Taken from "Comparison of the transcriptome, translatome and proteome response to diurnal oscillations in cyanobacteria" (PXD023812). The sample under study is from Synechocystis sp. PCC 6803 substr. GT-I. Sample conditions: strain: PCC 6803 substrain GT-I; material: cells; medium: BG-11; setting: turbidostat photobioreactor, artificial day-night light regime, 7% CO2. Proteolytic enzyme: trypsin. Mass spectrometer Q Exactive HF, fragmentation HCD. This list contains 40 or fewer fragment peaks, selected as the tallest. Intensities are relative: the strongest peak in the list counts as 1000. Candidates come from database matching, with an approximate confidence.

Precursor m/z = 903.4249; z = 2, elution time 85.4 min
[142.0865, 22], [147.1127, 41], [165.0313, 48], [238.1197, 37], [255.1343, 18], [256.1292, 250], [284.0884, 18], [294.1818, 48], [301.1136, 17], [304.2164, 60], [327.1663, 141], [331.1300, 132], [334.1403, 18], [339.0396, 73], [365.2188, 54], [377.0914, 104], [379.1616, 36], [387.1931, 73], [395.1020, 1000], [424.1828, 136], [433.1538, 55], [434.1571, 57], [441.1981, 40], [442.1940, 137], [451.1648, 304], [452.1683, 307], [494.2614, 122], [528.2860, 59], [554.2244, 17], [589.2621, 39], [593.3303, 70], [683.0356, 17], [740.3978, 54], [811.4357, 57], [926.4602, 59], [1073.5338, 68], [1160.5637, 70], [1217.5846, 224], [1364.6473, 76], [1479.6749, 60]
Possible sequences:
- (+27.99)-INADFGSFDAFVEAFK: 85%
Modified residues: formylation on the N-terminus | Formula: C85H116N18O26 | Theoretical neutral mass: 1804.8308 Da | Protein's organism: Synechocystis sp. | Neutral mass: 1804.835 Da | Order not shown by the fragments: none
Fragment matches:
- 147.1127: y1 +K
- 294.1818: y2 +F
- 365.2188: y3 +A
- 494.2614: y4 +E
- 593.3303: y5 +V
- 740.3978: y6 +F
- 811.4357: y7 +A
- 926.4602: y8 +D
- 1073.5338: y9 +F
- 1160.5637: y10 +S
- 1217.5846: y11 +G
- 1364.6473: y12 +F
- 1479.6749: y13 +D
- 142.0865: b1 +(+27.99)-I
- 256.1292: b2 +N
- 327.1663: b3 +A
- 442.1940: b4 +D
- 589.2621: b5 +F
- 238.1197: b2-H2O
- 424.1828: b4-H2O
- 301.1136: int(NAD)
- 334.1403: int(ADF)